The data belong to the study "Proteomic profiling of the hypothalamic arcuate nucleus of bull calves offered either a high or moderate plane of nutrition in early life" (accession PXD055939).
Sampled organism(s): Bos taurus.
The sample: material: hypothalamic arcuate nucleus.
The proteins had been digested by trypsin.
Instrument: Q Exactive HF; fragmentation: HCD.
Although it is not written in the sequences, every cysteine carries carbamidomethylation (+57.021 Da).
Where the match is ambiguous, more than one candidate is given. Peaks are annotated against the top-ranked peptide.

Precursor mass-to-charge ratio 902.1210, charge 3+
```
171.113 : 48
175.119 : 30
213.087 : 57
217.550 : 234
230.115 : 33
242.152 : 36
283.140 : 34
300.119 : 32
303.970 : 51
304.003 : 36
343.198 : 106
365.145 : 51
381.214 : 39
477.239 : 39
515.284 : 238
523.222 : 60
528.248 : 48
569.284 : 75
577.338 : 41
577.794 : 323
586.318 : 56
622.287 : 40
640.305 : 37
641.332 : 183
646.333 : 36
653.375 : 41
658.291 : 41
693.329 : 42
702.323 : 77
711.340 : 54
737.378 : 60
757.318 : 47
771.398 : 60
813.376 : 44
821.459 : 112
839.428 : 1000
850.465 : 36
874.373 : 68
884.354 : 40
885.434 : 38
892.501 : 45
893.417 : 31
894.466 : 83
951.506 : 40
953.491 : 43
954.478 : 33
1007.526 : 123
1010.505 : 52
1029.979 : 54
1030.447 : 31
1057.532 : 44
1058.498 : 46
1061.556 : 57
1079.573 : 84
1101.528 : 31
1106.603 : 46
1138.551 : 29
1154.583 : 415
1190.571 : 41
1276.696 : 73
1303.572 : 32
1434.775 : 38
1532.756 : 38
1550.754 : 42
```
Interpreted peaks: y5 at 515.284, y6 +A at 586.318, y8 +GQ at 771.398, y12 at 1057.532, y13 +P at 1154.583, y13(2+) at 577.794, y18(2+) at 813.376, b2 +AV at 171.113, b3 +A at 242.152, b4 +T at 343.198, b6 +PE at 569.284, b8 +PA at 737.378, b9 +L at 850.465, b10 +T at 951.506, b11 +Q at 1079.573, b16 at 1550.754, b11-18 at 1061.556, b16-18 at 1532.756, int(GAT) at 230.115, int(APGG) at 283.140, int(PDS) at 300.119
Match: AVATPEPALTQPDSTAPGGATGQAPPSSK (good, 90%)
Theoretical neutral mass: 2703.3352 Da
Matched intensity: 36%
Backbone bonds with an ion: 13 of 28
Organism: Bos taurus